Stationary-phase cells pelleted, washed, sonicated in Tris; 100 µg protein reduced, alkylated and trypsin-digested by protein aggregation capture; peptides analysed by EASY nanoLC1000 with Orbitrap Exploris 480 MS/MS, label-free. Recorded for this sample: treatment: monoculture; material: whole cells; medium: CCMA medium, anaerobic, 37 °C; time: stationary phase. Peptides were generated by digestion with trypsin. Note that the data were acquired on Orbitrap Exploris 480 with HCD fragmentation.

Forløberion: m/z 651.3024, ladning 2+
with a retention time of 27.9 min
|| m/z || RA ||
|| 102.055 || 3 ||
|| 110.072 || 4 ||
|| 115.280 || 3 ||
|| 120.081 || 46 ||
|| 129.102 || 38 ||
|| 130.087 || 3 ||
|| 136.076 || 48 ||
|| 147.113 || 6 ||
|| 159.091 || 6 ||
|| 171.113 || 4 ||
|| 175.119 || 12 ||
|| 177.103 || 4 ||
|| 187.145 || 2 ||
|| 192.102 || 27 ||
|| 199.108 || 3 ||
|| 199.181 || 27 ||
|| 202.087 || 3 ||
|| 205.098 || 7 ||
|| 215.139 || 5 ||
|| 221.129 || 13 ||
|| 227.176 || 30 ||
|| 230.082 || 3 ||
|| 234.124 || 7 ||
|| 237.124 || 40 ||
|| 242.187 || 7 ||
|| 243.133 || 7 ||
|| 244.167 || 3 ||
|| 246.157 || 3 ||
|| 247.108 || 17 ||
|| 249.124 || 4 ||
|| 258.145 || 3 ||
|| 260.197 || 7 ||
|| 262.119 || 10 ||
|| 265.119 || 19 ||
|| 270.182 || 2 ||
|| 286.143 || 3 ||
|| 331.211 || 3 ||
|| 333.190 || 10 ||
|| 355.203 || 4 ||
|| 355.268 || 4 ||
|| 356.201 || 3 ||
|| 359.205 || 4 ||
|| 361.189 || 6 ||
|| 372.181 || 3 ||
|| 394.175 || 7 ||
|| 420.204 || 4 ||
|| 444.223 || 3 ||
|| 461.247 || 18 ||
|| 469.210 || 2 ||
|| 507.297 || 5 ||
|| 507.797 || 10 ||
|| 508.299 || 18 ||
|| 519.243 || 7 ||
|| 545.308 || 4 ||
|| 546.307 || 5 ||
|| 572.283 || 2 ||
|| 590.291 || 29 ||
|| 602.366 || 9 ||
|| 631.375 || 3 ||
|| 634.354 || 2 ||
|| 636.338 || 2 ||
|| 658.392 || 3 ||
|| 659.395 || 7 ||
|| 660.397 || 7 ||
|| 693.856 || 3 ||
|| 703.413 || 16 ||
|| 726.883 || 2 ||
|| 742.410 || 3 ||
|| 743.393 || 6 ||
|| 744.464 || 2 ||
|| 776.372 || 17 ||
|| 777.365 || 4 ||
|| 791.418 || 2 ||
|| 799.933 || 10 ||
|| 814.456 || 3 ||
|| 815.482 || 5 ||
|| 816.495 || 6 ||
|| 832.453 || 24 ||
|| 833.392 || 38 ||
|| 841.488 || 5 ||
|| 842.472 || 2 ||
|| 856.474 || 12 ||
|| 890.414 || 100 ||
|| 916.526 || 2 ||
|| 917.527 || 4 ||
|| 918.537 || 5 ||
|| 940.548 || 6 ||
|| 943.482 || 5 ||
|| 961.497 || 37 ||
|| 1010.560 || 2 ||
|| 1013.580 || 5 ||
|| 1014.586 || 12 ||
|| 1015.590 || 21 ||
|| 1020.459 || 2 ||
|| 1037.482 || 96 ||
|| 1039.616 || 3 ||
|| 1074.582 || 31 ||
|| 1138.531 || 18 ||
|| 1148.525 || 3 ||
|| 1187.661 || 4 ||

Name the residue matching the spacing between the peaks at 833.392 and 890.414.
A residue mass of 57.021, that of glycine (G), matches the observed gap of 57.022.

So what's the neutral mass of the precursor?
1300.590 Da, obtained as 2 × (m/z − 1.00728).

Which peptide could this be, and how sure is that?
YTFGGWEQSAR
Match confidence: 99%
Alternative assignments: -

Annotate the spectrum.
890.414 [y(8)], 1037.482 [y(9)], 136.076 [Y immonium], 120.081 [F immonium], 237.124 [a(2)], 833.392 [y(7)], 590.291 [y(5)], 265.119 [b(2)], 461.247 [y(4)], 1138.531 [y(10)], 247.108 [b(2)-H2O], 776.372 [y(6)], 221.129 [internal TF-CO], 175.119 [y(1)], 333.190 [y(3)], 262.119 [internal FGG], 519.243 [y(9)²⁺], 394.175 [b(3)-H2O], 205.098 [internal FG], 159.091 [W immonium], 249.124 [internal TF], 177.103 [internal FG-CO], 102.055 [E immonium], 246.157 [y(2)], 444.223 [y(4)-NH3], 1020.459 [y(9)-NH3], 572.283 [y(5)-H2O], 469.210 [b(4)]